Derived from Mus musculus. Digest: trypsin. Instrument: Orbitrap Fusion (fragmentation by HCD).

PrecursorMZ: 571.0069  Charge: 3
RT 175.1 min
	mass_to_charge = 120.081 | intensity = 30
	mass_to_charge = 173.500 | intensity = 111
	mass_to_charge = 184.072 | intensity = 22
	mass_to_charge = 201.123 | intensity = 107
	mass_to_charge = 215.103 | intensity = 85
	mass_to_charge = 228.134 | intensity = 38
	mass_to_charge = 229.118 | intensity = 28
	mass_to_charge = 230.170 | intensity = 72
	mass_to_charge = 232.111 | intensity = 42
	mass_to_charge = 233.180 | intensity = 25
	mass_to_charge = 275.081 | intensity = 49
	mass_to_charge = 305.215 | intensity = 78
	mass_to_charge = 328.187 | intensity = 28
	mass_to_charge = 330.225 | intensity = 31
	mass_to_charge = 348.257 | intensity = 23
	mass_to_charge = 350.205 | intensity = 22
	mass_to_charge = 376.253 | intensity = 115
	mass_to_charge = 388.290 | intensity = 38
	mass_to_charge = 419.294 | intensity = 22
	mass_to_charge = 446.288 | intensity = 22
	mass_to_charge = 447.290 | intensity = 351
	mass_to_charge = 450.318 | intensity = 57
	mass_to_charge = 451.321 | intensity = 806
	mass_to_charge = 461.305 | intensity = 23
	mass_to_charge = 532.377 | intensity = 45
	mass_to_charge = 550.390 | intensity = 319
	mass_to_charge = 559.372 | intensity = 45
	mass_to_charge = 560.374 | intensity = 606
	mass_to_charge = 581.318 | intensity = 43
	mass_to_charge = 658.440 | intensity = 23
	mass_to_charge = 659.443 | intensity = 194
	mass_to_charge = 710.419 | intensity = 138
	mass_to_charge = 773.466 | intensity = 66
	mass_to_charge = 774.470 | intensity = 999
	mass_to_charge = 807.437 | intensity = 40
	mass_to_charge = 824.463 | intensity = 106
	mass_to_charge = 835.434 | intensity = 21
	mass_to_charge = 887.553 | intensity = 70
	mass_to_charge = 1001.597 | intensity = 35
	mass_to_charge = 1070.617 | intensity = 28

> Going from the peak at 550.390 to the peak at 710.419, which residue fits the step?
The gap is 160.029, which matches cysteine (C) with carbamidomethylation, residue mass 160.031.

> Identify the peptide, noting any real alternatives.
(tmtpro)-AALVDINC(cam)VK(tmtpro)
ID confidence: 99%
Also possible: none

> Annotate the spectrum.
y1+ = 451.321, y2+ = 550.390, y3+ = 710.419, y4+ = 824.463, b1+ = 376.253, b2+ = 447.290, b3+ = 560.374, b4+ = 659.443, b5+ = 774.470, b6+ = 887.553, b7+ = 1001.597, y4-NH3+ = 807.437, a1+ = 348.257, a2+ = 419.294, a3+ = 532.377, DI-CO internal = 201.123, VD internal = 215.103, IN internal = 228.134, DI internal = 229.118, NC(cam) internal = 275.081, LVD internal = 328.187, cleaved tag = 305.215

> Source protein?
Long-chain-fatty-acid--CoA ligase 4 (Acsl4, Q9QUJ7), residues 214 to 223.

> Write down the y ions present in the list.
y1, y2, y3 and y4.

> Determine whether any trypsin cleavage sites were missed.
No site was missed.

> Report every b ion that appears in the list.
b1, b2, b3, b4, b5, b6 and b7.